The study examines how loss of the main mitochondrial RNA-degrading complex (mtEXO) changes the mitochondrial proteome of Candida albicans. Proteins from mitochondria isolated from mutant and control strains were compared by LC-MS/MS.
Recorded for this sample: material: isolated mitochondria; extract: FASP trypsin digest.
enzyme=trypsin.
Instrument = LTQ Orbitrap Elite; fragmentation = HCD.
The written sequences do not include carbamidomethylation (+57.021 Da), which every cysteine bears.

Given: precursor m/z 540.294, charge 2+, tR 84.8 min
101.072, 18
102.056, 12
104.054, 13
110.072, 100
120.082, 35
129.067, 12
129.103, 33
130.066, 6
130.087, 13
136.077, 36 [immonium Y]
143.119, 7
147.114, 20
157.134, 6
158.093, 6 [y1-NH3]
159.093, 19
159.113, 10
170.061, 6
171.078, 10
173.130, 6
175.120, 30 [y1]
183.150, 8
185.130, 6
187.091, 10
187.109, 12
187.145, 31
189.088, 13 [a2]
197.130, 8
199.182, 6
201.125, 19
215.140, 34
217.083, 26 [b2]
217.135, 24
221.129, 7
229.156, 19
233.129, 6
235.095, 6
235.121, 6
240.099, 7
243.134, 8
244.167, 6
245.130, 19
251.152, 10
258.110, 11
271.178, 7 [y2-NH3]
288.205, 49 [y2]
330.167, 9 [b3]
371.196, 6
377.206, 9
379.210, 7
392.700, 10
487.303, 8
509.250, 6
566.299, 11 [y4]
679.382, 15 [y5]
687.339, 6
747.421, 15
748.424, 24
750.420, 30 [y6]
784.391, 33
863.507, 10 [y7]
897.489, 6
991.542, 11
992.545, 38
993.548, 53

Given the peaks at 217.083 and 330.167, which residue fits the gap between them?
The residue mass of leucine or isoleucine (L/I) is 113.084, which matches the gap of 113.084.

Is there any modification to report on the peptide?
No, there is none to report.

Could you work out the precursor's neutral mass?
The m/z less the proton mass (1.00728), all multiplied by 2, is 1078.573 Da.

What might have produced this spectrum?
1. TDLALYDIR: 99%

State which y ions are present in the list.
y1, y2, y4, y5, y6 and y7.

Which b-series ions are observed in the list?
b2 and b3.